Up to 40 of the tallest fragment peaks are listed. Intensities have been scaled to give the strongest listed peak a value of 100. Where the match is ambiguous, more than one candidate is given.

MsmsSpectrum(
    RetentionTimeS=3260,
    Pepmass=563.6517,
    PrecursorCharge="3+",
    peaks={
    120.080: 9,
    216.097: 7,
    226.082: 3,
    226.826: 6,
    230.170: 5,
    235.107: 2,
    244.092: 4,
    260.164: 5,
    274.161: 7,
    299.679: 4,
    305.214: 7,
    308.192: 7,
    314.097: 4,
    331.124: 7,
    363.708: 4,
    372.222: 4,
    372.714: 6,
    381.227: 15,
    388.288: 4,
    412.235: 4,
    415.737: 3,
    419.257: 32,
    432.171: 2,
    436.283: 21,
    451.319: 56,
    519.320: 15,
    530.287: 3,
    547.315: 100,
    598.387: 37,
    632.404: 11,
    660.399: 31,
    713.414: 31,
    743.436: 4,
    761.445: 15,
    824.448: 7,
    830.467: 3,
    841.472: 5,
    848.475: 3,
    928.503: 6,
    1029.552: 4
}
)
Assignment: (+304.21)-NQITSQDFK(+304.21)
Match probability: 99%
Not ruled out: -
Modifications: a TMTpro tag on the N-terminus and a TMTpro tag on K9
Calculated mass: 1687.9390 Da
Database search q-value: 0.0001
Organism: Bdellovibrio bacteriovorus
Measured neutral mass: 1687.933 Da
Order taken from the database: none
Matched peaks:
  120.080 imm(F)
  216.097 internal SQ
  244.092 internal QD
  305.214 whole tag
  331.124 internal SQD
  412.235 y_4-18^2
  419.257 b_1
  432.171 internal TSQD
  451.319 y_1
  519.320 a_2
  530.287 b_2-17
  547.315 b_2
  598.387 y_2
  632.404 a_3
  660.399 b_3
  713.414 y_3
  743.436 b_4-18
  761.445 b_4
  824.448 y_4-17
  830.467 b_5-18
  841.472 y_4
  848.475 b_5
  928.503 y_5
  1029.552 y_6

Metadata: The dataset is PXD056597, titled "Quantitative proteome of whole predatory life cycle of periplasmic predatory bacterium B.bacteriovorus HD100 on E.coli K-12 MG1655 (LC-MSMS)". This one is from Bdellovibrio bacteriovorus HD100. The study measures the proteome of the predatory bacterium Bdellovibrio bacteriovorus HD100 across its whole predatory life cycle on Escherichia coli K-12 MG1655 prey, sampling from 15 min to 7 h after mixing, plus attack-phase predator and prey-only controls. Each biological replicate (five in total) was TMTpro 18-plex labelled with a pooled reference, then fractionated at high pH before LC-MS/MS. Experimental condition: strain: HD100 and K-12 MG1655; material: cell pellet; genotype: wild type; medium: Ca/HEPES buffer. Enzyme used for proteolysis: trypsin. Spectrometer: Orbitrap Fusion Lumos.